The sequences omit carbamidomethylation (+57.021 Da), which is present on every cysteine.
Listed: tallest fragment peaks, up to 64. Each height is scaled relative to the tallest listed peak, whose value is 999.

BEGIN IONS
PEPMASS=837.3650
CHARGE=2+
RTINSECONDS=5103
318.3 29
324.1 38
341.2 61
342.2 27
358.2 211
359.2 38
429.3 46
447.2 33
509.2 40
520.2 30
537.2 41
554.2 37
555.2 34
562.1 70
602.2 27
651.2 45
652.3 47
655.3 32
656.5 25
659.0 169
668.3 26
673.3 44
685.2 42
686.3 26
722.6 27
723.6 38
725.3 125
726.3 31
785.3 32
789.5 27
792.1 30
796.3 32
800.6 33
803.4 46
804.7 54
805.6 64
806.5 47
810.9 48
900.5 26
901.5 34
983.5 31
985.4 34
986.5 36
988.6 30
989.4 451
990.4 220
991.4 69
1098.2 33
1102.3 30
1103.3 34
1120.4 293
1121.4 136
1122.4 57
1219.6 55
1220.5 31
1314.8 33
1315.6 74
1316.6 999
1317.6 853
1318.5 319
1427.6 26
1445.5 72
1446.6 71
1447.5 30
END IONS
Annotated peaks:
1316.6: y10
1317.6: y10 M+1
989.4: y7
1120.4: y8
990.4: y7 M+1
358.2: b3
659.0: y10^2+
1121.4: y8 M+1
725.3: y5
1445.5: y11
1446.6: y11 M+1
562.1: y4
341.2: b3-NH3
1219.6: y9
685.2: b6
537.2: b5-NH3
359.2: b3 M+1
554.2: b5
1103.3: y8-NH3
447.2: y3
726.3: y5 M+1
1220.5: y9 M+1
318.3: y2
668.3: b6-NH3
1427.6: y11-H2O
Candidate sequences:
- NNEPVMYTYDEYK(+8) | 0.99
Elemental formula: C68[13C]6H104N14[15N]2O26S
Error: -0.9 ppm
Cleavages seen: 9 of 12
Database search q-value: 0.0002
Protein match: Collagen alpha-1(VIII) chain (COL8A1, P27658)
Protein's organism: Homo sapiens

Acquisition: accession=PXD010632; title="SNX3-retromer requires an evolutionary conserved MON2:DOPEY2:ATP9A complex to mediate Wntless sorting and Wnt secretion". Sample from Homo sapiens. SILAC-labelled (light/medium/heavy) RPE-1 cells lysed in NP40 buffer; GFP nanotrap immunoisolation; pooled beads eluted in LDS buffer; SDS-PAGE separation; LC-MS/MS on LTQ Orbitrap Velos. Sample details: strain: RPE-1; material: cell lysate; extract: GFP nanotrap immunoprecipitation; silac channels: GFP (light), GFP-SNX3 (medium), GFP-SNX12 (heavy). Proteins were subjected to digestion with trypsin. The mass spectrometer used was LTQ Orbitrap Velos, with CID as the fragmentation method. The fragment scans are low resolution (about ±0.5 m/z).